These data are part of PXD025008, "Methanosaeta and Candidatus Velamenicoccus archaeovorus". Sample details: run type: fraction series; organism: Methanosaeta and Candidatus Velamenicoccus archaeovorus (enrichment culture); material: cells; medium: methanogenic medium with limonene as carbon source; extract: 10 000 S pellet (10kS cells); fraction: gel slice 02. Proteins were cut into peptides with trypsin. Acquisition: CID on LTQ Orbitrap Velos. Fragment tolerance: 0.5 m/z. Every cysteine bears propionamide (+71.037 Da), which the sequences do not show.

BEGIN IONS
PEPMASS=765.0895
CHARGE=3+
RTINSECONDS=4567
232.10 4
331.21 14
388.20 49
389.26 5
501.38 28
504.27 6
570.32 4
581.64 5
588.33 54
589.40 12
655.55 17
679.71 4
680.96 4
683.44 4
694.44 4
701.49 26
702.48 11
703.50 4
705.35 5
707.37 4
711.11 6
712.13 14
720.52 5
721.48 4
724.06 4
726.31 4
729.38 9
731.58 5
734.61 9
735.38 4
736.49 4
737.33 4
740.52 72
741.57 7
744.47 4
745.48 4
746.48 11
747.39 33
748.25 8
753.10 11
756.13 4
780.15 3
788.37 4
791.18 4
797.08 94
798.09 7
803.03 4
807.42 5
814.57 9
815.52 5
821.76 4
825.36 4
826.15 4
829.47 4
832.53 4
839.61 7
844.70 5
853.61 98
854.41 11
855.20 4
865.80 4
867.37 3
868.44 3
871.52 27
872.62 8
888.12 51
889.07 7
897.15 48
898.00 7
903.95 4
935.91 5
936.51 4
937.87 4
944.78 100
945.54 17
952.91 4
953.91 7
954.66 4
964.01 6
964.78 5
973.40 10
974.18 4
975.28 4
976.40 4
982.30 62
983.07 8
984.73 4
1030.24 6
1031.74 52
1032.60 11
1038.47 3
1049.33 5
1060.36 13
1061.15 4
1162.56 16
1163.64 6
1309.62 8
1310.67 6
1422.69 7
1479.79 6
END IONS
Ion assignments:
y2 232.10
y3 331.21
y4 388.20
y5 501.38
y6 588.33
y7 701.49
y8 814.57
y9 871.52
y10 984.73
y21^2 1030.24
b5 504.27
b7 705.35
b12 1162.56
b13 1309.62
b13^2 655.55
b14 1422.69
b14^2 712.13
b15 1479.79
b15^2 740.52
b16^2 797.08
b17^2 853.61
b18^2 897.15
b20^2 982.30
b21^2 1031.74
b22^2 1060.36
y6-18 570.32
y7-18 683.44
b18-18^2 888.12
y19^2 or b19-18^2 944.78
y20^2 or b20-18^2 973.40
y4+i 389.26
y6+i 589.40
y7+i 702.48
y8+i 815.52
y9+i 872.62
b12+i 1163.64
b13+i 1310.67
Suggested sequence: YAIGVNSGTDALFLGLLSLGVGR
Match probability: 99%
Mods: none
Mass error: -0.5 ppm
Backbone bonds with an ion: 14 of 22
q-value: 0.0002
Precursor neutral mass: 2292.247 Da